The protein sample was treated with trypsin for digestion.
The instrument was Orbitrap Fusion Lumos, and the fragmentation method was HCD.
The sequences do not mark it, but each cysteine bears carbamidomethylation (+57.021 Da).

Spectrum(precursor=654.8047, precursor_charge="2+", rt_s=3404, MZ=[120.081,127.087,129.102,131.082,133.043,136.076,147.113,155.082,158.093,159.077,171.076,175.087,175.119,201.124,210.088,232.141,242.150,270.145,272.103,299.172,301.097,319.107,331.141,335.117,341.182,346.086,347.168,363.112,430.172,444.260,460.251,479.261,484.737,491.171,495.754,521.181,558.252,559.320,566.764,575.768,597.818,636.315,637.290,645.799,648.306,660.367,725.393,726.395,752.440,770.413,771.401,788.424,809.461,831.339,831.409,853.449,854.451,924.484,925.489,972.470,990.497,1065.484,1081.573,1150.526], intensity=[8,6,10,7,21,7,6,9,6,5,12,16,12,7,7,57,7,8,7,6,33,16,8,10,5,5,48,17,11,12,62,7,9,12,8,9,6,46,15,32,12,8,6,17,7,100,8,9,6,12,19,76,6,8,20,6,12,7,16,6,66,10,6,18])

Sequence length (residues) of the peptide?
It has 11 residues.

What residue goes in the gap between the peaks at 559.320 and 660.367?
Delta = 101.047; match: threonine (T) (residue mass 101.048).

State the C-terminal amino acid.
R, that is, arginine.

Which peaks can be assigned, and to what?
131.082 is a(2), 133.043 is immonium C(cam), 158.093 is y(1)-17, 159.077 is b(2), 175.119 is y(1), 201.124 is int. TV, 232.141 is y(2), 301.097 is b(3)-18, 319.107 is b(3), 331.141 is int. W[+15.9949]Q, 335.117 is int. CW[+15.9949]-28, 347.168 is y(3), 363.112 is int. CW[+15.9949], 460.251 is y(4), 491.171 is int. CW[+15.9949]Q, 495.754 is y(8)^2+, 521.181 is b(4), 559.320 is y(5), 566.764 is y(9)-18^2+, 575.768 is y(9)^2+, 645.799 is prec-18^2+, 660.367 is y(6), 770.413 is y(7)-18, 771.401 is y(7)-17, 788.424 is y(7), 831.339 is b(7)-18, 990.497 is y(8), 1150.526 is y(9)

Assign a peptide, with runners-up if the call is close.
GTCW[+15.9949]QTVIDGR
Match probability: 90%
Runners-up: nothing close

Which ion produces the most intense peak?
You are looking at y(6) at m/z 660.367, which corresponds to the last 6 residues (TVIDGR), charge 1+.